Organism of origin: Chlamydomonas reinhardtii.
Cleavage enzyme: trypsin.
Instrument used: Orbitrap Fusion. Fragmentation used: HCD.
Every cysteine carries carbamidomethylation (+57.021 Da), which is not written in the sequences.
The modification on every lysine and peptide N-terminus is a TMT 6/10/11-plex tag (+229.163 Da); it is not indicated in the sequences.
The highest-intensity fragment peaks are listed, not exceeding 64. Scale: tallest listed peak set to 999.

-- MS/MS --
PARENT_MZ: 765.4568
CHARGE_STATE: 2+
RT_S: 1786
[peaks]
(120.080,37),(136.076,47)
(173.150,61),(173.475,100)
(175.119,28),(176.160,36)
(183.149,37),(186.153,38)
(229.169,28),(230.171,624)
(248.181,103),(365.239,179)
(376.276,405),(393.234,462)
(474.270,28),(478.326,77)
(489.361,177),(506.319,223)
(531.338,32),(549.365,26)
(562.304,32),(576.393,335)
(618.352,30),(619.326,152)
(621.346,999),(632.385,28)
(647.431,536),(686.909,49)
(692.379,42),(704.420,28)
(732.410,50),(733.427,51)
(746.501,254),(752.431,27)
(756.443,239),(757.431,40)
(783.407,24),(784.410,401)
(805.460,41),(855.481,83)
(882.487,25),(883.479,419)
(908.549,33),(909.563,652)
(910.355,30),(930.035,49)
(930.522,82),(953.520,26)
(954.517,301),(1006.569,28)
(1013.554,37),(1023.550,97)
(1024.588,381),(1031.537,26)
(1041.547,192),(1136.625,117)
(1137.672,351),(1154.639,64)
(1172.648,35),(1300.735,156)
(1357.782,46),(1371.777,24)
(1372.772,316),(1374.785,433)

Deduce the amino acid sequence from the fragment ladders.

In neutral form, the 2+ precursor at m/z 765.4568 has a mass of 1528.899 Da.

y ions read from the C-terminal end; the starting point is water plus a proton (19.018):
y1 376.276: +357.258 = K(+229.16)
y2 489.361: +113.085 = L/I
y3 576.393: +87.032 = S
y4 647.431: +71.038 = A
y5 746.501: +99.070 = V
y6 909.563: +163.062 = Y
y7 1024.588: +115.025 = D
y8 1137.672: +113.084 = L/I
From the final y ion to the whole peptide (MH+): 392.23 = Y with the terminal +229.16

b series | from N-terminus | start H+ (1.007):
b1 393.234: +392.227 = Y with the terminal +229.16
b2 506.319: +113.085 = L/I
b3 621.346: +115.027 = D
b4 784.410: +163.064 = Y
b5 883.479: +99.069 = V
b6 954.517: +71.038 = A
b7 1041.547: +87.030 = S
b8 1154.639: +113.092 = L/I
From the last b ion to the whole peptide (MH+ - H2O): 357.26 = K(+229.16)

For the matched peptide, YIDYVASLK, the calculated mass is 1528.891 Da. The mass differences alone cannot distinguish L from I.

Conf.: 0.99
Peak identities: y1+ +K (376.28), y2+ +L (489.36), y3+ +S (576.39), y4+ +A (647.43), y5+ +V (746.50), y6+ +Y (909.56), y7+ +D (1024.59), y8+ +I (1137.67), b1+ +Y (393.23), b2+ +I (506.32), b3+ +D (621.35), b4+ +Y (784.41), b5+ +V (883.48), b6+ +A (954.52), b7+ +S (1041.55), b8+ +L (1154.64), b8-H2O+ (1136.63), a1+ (365.24), a2+ (478.33), a5+ (855.48), a7+ (1013.55), prec-H2O++ (756.44), Imm-Y (136.08), whole tag (230.17)